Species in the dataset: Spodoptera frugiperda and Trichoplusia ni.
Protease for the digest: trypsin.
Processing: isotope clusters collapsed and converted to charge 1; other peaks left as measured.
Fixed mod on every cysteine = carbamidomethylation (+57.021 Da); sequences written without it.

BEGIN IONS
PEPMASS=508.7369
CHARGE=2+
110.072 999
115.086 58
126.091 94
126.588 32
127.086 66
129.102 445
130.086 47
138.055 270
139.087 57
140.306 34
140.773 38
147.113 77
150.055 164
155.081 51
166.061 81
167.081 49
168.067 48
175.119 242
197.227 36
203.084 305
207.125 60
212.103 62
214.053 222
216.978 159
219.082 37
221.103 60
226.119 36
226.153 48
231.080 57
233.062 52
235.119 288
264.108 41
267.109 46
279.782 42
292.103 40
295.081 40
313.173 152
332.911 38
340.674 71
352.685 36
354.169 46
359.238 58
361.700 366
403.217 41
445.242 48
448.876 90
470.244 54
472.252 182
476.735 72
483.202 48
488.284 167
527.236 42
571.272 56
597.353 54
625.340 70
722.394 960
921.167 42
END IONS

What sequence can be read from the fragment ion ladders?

The precursor's neutral mass is 1015.459 Da, given m/z 508.7369 and charge 2+.

y-ion series, C-terminus onward, starting at 19.018 (water plus a proton):
y1 175.119: +156.101 = R
y3 359.238: +184.119 = maybe A + L/I; order not shown
y4 488.284: +129.046 = E
y5 625.340: +137.056 = H
y6 722.394: +97.054 = P
Beyond the last y ion, up to the whole peptide (MH+): 294.07 = a gap consistent with M(+15.99) + M(+15.99)

Partial sequence: {294.07}PHE{184.119}R.

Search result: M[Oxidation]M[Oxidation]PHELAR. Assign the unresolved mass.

The gap of 294.07 is M[Oxidation]M[Oxidation], calculated 294.071.
The gap of 184.119 is LA, calculated 184.121.
Whole peptide: calculated 1015.458 Da, measured 1015.459.

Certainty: fairly high, 95%
Assigned peaks:
immonium H	110.072
y1	175.119
internal-PH-CO	207.125
b2-CH4SO	231.080
internal-PH	235.119
internal-HE	267.109
b2	295.081
y5^2	313.173
y3	359.238
y6^2	361.700
precursor-CH4SO^2	476.735
y4	488.284
y5	625.340
y6	722.394